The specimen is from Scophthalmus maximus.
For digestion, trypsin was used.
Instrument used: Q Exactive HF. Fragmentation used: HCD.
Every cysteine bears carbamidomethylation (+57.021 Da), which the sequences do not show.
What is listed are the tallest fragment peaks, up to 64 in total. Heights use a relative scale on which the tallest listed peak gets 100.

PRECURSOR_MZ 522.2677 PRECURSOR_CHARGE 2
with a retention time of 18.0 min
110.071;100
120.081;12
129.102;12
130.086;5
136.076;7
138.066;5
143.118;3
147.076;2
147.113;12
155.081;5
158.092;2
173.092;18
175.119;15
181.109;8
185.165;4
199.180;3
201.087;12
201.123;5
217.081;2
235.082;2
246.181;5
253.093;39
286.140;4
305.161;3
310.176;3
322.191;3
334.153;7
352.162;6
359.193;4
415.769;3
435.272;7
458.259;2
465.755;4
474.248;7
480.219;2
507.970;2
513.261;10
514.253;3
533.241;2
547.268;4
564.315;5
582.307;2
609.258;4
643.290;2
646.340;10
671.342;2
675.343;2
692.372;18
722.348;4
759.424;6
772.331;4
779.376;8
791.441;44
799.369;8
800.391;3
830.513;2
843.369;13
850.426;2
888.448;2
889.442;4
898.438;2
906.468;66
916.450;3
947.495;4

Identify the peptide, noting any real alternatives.
HDVQEIFR
Assignment confidence: 0.99
Alternatives: none

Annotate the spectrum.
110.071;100 [immonium H]
120.081;12 [immonium F]
129.102;12 [none]
130.086;5 [none]
136.076;7 [none]
138.066;5 [none]
143.118;3 [none]
147.076;2 [none]
147.113;12 [none]
155.081;5 [none]
158.092;2 [y(1)-NH3]
173.092;18 [none]
175.119;15 [y(1)]
181.109;8 [none]
185.165;4 [none]
199.180;3 [none]
201.087;12 [none]
201.123;5 [none]
217.081;2 [none]
235.082;2 [b(2)-H2O]
246.181;5 [none]
253.093;39 [b(2)]
286.140;4 [none]
305.161;3 [y(2)-NH3]
310.176;3 [none]
322.191;3 [y(2)]
334.153;7 [b(3)-H2O]
352.162;6 [b(3)]
359.193;4 [none]
415.769;3 [none]
435.272;7 [y(3)]
458.259;2 [none]
465.755;4 [none]
474.248;7 [none]
480.219;2 [b(4)]
507.970;2 [none]
513.261;10 [precursor-H2O++]
514.253;3 [none]
533.241;2 [none]
547.268;4 [none]
564.315;5 [y(4)]
582.307;2 [none]
609.258;4 [b(5)]
643.290;2 [none]
646.340;10 [none]
671.342;2 [none]
675.343;2 [y(5)-NH3]
692.372;18 [y(5)]
722.348;4 [b(6)]
759.424;6 [none]
772.331;4 [none]
779.376;8 [none]
791.441;44 [y(6)]
799.369;8 [none]
800.391;3 [none]
830.513;2 [none]
843.369;13 [none]
850.426;2 [none]
888.448;2 [none]
889.442;4 [y(7)-NH3]
898.438;2 [none]
906.468;66 [y(7)]
916.450;3 [none]
947.495;4 [none]

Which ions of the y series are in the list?
y1, y2, y3, y4, y5, y6 and y7.

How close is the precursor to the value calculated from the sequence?
The calculated m/z comes out at 522.2671, for an error of +1.2 ppm.

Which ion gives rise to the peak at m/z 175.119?
The ion y(1) gives the peak at m/z 175.119; it corresponds to the last residue (R), charge 1+.